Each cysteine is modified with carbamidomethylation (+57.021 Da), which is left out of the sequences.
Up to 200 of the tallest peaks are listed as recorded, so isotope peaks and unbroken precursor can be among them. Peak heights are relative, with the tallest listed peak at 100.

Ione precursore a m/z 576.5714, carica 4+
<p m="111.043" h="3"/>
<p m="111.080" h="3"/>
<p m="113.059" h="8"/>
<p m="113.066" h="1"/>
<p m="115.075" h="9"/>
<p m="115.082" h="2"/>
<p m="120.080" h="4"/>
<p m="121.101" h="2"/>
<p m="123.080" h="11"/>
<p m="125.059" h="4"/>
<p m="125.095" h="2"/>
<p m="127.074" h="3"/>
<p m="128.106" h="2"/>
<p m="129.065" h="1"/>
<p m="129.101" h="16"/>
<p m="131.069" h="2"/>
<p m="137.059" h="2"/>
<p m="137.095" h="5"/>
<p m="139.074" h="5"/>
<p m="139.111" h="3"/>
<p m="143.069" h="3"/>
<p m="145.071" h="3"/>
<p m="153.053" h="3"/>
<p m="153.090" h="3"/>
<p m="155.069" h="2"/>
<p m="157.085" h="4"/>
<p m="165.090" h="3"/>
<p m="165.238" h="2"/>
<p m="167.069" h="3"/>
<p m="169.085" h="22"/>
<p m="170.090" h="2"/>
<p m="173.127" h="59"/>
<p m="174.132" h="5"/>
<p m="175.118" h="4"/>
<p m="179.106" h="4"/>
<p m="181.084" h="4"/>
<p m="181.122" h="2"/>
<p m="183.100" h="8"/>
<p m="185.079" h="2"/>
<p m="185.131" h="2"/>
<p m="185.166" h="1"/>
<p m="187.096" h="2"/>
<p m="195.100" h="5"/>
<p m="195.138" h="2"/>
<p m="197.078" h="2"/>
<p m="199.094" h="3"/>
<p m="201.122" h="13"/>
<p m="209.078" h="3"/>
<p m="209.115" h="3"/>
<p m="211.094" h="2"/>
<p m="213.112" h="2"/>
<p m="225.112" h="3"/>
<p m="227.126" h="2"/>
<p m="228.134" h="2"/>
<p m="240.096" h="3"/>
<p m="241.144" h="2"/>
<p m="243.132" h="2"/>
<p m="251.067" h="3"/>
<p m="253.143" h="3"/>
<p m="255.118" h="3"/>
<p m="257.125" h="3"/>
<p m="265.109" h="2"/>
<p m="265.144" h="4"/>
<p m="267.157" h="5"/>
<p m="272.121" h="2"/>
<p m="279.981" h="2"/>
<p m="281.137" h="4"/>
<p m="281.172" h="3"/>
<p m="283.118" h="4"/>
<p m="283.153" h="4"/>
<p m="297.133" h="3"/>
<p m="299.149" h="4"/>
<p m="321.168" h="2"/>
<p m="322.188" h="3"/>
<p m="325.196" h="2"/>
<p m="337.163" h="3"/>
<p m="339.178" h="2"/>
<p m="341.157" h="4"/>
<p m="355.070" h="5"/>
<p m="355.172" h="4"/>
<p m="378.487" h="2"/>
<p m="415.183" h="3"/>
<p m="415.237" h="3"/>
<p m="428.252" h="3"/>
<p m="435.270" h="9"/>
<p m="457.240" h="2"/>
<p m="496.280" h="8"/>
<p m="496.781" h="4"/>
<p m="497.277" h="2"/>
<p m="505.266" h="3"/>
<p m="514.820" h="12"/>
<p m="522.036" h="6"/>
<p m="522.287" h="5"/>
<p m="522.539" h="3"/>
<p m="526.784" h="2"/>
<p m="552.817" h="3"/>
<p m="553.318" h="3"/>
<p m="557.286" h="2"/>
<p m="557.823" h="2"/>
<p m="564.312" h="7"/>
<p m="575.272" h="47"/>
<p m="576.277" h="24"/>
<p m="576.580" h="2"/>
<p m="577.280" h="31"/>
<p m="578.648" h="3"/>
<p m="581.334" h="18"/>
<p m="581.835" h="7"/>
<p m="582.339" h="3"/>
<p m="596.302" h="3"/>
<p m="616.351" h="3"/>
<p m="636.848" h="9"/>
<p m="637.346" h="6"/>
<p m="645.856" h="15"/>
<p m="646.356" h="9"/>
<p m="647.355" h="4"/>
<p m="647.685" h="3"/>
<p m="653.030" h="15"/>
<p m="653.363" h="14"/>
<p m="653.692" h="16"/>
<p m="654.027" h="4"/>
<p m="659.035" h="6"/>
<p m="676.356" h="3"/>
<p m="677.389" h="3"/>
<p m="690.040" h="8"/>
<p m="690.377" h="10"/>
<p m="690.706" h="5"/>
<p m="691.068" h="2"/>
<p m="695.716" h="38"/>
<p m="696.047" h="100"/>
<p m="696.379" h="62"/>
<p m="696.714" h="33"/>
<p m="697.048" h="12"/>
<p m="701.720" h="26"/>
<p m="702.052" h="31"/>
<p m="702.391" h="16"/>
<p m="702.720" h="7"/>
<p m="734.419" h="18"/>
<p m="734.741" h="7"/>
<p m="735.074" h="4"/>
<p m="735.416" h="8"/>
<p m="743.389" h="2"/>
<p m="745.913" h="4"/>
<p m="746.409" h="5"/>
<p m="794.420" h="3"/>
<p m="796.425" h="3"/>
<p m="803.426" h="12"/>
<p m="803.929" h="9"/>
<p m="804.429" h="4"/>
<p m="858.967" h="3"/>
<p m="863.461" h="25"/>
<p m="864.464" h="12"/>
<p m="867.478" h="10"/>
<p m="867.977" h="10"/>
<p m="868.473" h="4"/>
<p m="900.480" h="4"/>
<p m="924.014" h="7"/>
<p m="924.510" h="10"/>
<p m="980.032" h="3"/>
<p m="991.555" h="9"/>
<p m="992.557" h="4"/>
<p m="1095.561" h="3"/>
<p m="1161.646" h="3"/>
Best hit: TVQQIKDSLEGLKEGLELFR
How sure: high, 99%
Runners-up: -
Elemental formula: C102H171N27O33 | Matched intensity: 39% | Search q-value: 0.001 | Species: Saccharomyces cerevisiae | Residues the ladder does not order: none
Peak labels:
a2: 173.127
y18^3 M+1: 702.052
y18^3: 701.720
y7: 863.461
y6: 734.419
y10^2: 581.334
y18^3 M+2: 702.391
y11^2: 645.856
b2: 201.122
y7 M+1: 864.464
y14^2: 803.426
y16^2 M+1: 924.510
y15^2: 867.478
y15^2 M+1: 867.977
y8: 991.555
y11-18^2: 636.848
y11^2 M+1: 646.356
y14^2 M+1: 803.929
y3: 435.270
y8^2: 496.280
y6 M+1: 735.416
y19^3: 734.741
y16^2: 924.014
y4: 564.312
y10^2 M+1: 581.835
y18^3 M+3: 702.720
y11-18^2 M+1: 637.346
y17^3: 659.035
y13^2 M+1: 746.409
a2 M+1: 174.132
y19^3 M+1: 735.074
y13^2: 745.913
y1: 175.118
imm F: 120.080
y14^2 M+2: 804.429
y8^2 M+1: 496.781
y15^2 M+2: 868.473
b8: 900.480
y8 M+1: 992.557
y2: 322.188
internal-QQ: 257.125
y10^2 M+2: 582.339
y10: 1161.646
y15^3: 578.648
internal-EGLK: 428.252
y16^3: 616.351
y9^2: 552.817
y15-17^2: 858.967
y14-18^2: 794.420
y5: 677.389
y9^2 M+1: 553.318
b7-17: 796.425
b4: 457.240
internal-LE: 243.132
internal-VQ: 228.134

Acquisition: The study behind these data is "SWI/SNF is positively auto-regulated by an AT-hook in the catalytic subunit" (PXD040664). Biological source: Saccharomyces cerevisiae. The sample: material: purified SWI/SNF complex bound to nucleosomes; treatment: BS3 crosslinking; dose: 115 uM BS3; time: 2 h crosslinking. The protease here was trypsin. Instrument and fragmentation method: LTQ Orbitrap Elite, HCD.